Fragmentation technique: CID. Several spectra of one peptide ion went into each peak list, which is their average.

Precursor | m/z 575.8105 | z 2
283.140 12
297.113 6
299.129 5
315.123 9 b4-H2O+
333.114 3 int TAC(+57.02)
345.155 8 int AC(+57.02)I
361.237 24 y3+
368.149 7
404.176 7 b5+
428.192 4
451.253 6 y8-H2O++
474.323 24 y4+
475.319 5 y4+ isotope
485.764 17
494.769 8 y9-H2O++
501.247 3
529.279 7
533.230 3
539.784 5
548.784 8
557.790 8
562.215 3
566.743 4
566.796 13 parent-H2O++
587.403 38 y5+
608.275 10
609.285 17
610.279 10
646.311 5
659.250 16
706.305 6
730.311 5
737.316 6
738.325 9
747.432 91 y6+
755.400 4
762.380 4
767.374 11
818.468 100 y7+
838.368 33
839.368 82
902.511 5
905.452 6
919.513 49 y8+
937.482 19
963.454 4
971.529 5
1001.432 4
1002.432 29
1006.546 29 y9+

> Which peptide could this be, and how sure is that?
GSSTAC(+57.02)IITLK
Chance of being right: 99%

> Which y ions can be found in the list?
y3, y4, y5, y6, y7, y8 and y9.